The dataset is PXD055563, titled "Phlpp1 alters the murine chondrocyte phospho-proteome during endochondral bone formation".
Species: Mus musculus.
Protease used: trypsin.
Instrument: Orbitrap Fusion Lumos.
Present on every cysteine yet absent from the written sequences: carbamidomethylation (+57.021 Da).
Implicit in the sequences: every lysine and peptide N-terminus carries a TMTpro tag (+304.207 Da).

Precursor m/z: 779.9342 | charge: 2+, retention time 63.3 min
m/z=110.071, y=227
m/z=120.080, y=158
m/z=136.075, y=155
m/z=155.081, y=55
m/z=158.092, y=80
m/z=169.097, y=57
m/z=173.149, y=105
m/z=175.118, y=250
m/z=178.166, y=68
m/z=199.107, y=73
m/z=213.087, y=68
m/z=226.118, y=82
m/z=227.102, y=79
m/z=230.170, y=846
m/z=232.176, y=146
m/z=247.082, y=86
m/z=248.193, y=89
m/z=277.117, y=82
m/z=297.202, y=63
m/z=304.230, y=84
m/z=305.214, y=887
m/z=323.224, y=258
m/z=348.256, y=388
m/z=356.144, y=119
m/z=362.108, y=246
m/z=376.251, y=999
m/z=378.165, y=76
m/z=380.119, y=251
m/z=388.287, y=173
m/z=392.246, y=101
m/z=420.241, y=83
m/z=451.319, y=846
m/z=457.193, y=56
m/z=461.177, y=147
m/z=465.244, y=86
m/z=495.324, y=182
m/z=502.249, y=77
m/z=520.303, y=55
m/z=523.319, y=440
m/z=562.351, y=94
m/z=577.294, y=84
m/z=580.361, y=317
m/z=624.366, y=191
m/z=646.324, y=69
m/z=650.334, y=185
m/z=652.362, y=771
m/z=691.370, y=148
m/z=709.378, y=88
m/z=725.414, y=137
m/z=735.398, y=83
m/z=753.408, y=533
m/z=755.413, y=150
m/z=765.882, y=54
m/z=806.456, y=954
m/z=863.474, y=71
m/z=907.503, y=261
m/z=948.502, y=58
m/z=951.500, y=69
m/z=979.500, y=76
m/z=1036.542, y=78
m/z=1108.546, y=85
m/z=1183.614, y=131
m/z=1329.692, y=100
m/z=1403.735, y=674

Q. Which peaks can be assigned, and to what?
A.
m/z 451.319: y1 +K
m/z 580.361: y2 +E
m/z 806.456: y4 +PE
m/z 907.503: y5 +T
m/z 1036.542: y6 +E
m/z 1183.614: y7 +F
m/z 376.251: b1 +A
m/z 523.319: b2 +F
m/z 652.362: b3 +E
m/z 753.408: b4 +T
m/z 979.500: b6 +PE
m/z 1108.546: b7 +E
m/z 562.351: y2-H2O
m/z 735.398: b4-H2O
m/z 348.256: a1
m/z 495.324: a2
m/z 624.366: a3
m/z 725.414: a4
m/z 199.107: internal TP
m/z 227.102: internal PE
m/z 277.117: internal FE
m/z 356.144: internal PEE
m/z 378.165: internal FET
m/z 457.193: internal ETPE
m/z 120.080: imm F
m/z 305.214: whole tag

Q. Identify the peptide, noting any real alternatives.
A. {"AFETPEEK": 0.99}

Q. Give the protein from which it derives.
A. Splicing factor Cactin (Cactin, Q9CS00), residues 181 to 188.